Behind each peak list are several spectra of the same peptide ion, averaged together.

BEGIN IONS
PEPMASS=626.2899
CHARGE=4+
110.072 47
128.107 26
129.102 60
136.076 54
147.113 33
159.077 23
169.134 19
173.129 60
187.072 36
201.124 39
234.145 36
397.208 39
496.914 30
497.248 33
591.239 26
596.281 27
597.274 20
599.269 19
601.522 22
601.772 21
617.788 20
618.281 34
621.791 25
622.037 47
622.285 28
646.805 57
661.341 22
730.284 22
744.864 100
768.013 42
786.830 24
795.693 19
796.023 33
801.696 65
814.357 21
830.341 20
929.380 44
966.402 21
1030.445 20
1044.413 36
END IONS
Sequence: VTNKKGNTSLYDHN[Deamidated]DNTSDYSK [high]
Modifications: deamidation on N14 | Chemical formula: C104H160N30O42 | Share of listed intensity explained: 65%
Marked peaks:
| m/z | ion |
|---|---|
| 801.696 | y21+++ |
| 173.129 | a2 |
| 129.102 | y1-H2O |
| 136.076 | imm Y |
| 110.072 | imm H |
| 622.037 | parent-NH3++++ |
| 929.380 | y8 |
| 768.013 | y20+++ |
| 201.124 | b2 |
| 397.208 | y3 |
| 1044.413 | y9 |
| 234.145 | y2 |
| 147.113 | y1 |
| 622.285 | parent-NH3++++ M+1 |
| 591.239 | y10++ |
| 621.791 | parent-H2O++++ |
| 786.830 | y13++ |
| 661.341 | b12++ |
| 601.522 | y21++++ |
| 730.284 | y12++ |
| 601.772 | y21++++ M+1 |
| 814.357 | y7 |
| 966.402 | y17++ |
| 830.341 | y14++ |
| 1030.445 | y18++ |
| 599.269 | y5 |

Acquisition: The sample material stems from Escherichia coli. Fragmentation was carried out by HCD.